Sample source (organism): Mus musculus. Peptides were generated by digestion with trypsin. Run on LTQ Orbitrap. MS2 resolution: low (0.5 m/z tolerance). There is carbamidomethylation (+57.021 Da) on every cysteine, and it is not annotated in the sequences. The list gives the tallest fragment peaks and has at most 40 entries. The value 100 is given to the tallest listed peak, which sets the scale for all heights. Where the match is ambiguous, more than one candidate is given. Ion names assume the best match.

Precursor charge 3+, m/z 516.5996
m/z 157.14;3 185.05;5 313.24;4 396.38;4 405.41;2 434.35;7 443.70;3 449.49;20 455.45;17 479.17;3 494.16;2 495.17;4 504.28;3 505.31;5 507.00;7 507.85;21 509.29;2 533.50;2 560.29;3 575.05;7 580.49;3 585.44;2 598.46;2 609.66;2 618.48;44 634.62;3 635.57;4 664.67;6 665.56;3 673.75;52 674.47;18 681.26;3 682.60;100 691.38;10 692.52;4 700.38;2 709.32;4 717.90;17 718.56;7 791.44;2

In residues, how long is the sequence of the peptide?
14 residues in total.

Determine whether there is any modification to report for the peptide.
Yes. What should be reported: a heavy SILAC label on R14.

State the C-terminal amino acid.
Arginine, symbol R.

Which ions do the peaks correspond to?
405.41 (y3) | 504.28 (y4) | 791.44 (y7) | 396.38 (y7^2+) | 575.05 (y10^2+) | 618.48 (y11^2+) | 682.60 (y12^2+) | 455.45 (y12^3+) | 717.90 (y13^2+) | 185.05 (b2) | 313.24 (b3) | 449.49 (y12-18^3+) | 673.75 (y12-18^2+ or y12-17^2+)

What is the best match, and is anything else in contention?
LAQSNGWGVMVSHR(+6)
Estimated probability: 99%
Close rivals: none close

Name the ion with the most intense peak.
The identity of the m/z 682.60 peak is y12^2+: the last 12 residues (QSNGWGVMVSHR), charge 2+.

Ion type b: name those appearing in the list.
b2 and b3.